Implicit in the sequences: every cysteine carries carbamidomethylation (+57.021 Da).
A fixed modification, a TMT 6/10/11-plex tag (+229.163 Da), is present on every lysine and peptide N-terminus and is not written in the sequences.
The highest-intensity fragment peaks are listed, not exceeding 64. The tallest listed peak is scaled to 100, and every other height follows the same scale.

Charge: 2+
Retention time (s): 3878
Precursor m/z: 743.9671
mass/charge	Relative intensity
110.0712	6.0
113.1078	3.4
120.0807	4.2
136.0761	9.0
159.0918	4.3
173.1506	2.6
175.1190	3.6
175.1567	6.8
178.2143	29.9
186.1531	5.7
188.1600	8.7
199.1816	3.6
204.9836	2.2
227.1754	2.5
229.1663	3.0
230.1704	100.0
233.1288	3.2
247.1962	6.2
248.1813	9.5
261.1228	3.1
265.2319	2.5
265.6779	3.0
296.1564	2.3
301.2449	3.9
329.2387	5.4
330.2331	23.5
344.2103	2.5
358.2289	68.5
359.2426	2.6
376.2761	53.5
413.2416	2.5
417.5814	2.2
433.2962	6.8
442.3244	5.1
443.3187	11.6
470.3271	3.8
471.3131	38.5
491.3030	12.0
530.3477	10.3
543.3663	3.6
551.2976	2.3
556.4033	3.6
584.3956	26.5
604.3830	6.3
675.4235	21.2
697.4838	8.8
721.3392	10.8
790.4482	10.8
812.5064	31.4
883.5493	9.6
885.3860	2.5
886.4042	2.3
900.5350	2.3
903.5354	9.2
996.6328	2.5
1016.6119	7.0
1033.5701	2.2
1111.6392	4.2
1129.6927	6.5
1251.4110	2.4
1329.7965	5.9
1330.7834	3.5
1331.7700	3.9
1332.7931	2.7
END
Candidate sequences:
  QLLADLIDK (prob. 0.99)
Calculated mass: 1485.9172 Da | Precursor mass error: +1.6 ppm | Cleavages seen: 7 of 8 | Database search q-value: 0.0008 | Protein: Plexin-A4 (Plxna4, Q80UG2) | Organism: Mus musculus | Measured neutral mass: 1485.920 Da | Order not shown by the fragments: A4-D5
Interpreted peaks:
| m/z | ion |
|---|---|
| 376.2761 | y1 |
| 491.3030 | y2 |
| 604.3830 | y3 |
| 359.2426 | y4^2 |
| 903.5354 | y6 |
| 1016.6119 | y7 |
| 1129.6927 | y8 |
| 358.2289 | b1 |
| 471.3131 | b2 |
| 584.3956 | b3 |
| 883.5493 | b6 |
| 996.6328 | b7 |
| 1111.6392 | b8 |
| 330.2331 | a1 |
| 443.3187 | a2 |
| 556.4033 | a3 |
| 199.1816 | int LL-28 |
| 227.1754 | int LL |
| 413.2416 | int LLAD |
| 230.1704 | tag ion |

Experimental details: The analysed material came from Mus musculus. Enzyme used for proteolysis: trypsin. Acquired on LTQ Orbitrap Elite with HCD.